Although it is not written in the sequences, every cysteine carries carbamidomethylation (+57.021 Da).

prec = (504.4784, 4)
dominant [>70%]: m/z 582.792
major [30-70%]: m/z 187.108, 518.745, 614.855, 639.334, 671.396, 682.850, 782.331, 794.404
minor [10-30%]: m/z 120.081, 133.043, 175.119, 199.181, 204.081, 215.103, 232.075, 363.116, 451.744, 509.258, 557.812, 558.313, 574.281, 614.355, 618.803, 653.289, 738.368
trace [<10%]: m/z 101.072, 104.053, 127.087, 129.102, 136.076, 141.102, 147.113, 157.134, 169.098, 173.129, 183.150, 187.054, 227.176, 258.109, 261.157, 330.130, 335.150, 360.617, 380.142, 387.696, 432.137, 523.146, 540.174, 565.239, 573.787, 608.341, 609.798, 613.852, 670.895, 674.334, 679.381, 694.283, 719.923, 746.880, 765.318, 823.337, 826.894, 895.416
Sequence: CAMCQSIFDREANERK
Confidence: 99%
Calculated mass: 2013.8819 Da
Mass error: +1.3 ppm
Share of listed intensity explained: 39%
Backbone bonds with an ion: 9 of 15
Protein match: Serine protease inhibitor Kazal-type 5 (SPINK5, Q9NQ38)
Residues: 882-897
Neutral mass: 2013.884 Da
Matched peaks: y1 = 147.113; y7++ = 451.744; y8++ = 509.258; y9++ = 582.792; y10++ = 639.334; y11++ = 682.850; y12++ = 746.880; y13++ = 826.894; b2 = 232.075; b3 = 363.116; b4 = 523.146; y1-H2O = 129.102; y9-H2O++ = 573.787; y9-NH3++ = 574.281; y11-NH3++ = 674.334; y12-NH3++ = 738.368; a1 = 133.043; a2 = 204.081; Imm-Q = 101.072; Imm-M = 104.053; Imm-F = 120.081

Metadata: Source species: Homo sapiens. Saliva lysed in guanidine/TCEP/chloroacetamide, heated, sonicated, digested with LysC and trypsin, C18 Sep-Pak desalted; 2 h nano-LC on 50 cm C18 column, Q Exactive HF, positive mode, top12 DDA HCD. Cleaved with trypsin. The fragments were produced by HCD.